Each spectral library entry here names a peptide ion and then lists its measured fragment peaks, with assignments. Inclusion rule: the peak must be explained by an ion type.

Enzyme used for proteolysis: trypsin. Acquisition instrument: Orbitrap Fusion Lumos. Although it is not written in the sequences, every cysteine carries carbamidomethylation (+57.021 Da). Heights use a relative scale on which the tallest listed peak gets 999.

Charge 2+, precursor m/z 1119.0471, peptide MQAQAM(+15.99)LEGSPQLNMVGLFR
1174.64=999 [y10] 1318.69=809 [y12] 1447.73=474 [y13] 260.11=326 [b2] 492.29=271 [y4] 1560.82=260 [y14]
331.14=202 [b3] 836.45=177 [y7] 1261.67=166 [y11] 591.36=132 [y5] 175.12=117 [y1] 1644.85=109 [y15-CH4SO iso1]
949.53=101 [y8] 722.40=101 [y6] 322.19=95 [y2] 200.10=91 [internal QA] 1429.71=90 [y13-H2O] 530.24=88 [b5]
104.05=80 [imm. M] 271.14=78 [internal AQA] 1643.86=67 [y15-CH4SO] 459.20=60 [b4] 219.08=55 [internal AM(+15.99)] 453.24=50 [internal PQLN]
418.18=49 [internal AQAM(+15.99)] 243.08=48 [b2-NH3] 1077.58=47 [y9] 677.27=43 [b6] 347.14=40 [internal QAM(+15.99)] 435.27=38 [y3]
328.16=35 [internal QAQ] 442.18=34 [b4-NH3] 226.12=33 [internal PQ] 390.17=32 [internal M(+15.99)LE] 1157.60=31 [y10-NH3] 305.16=30 [y2-NH3]
399.20=29 [internal QAQA] 101.07=26 [imm. Q] 613.27=26 [b6-CH4SO] 584.28=24 [internal PQLNM] 339.20=23 [internal PQL] 855.40=23 [b8-CH4SO]
461.21=22 [internal AM(+15.99)LE] 402.18=20 [internal NMVG] 1543.78=17 [y14-NH3] 819.41=16 [y7-NH3] 726.36=16 [b7-CH4SO] 172.11=15 [internal QA-CO]
659.27=14 [b6-H2O]
Assignment confidence: very strong

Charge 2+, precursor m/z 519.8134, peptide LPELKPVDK
925.53=999 [y8] 458.26=169 [y4] 828.48=153 [y7] 699.44=124 [y6] 227.10=79 [internal PE] 340.18=77 [b3]
129.10=61 [y1-H2O] 907.52=60 [y8-H2O] 183.15=51 [a2] 586.35=51 [y5] 147.11=50 [y1] 262.14=43 [y2]
211.14=38 [b2] 810.47=31 [y7-H2O] 199.11=29 [internal PE-CO] 130.09=27 [y1-NH3] 468.28=21 [internal PELK] 405.74=17 [y7-H2O++]
440.25=17 [y4-H2O] 242.19=13 [internal LK] 568.34=11 [y5-H2O] 453.27=11 [b4] 414.75=11 [y7++] 425.28=11 [a4]
Assignment confidence: very strong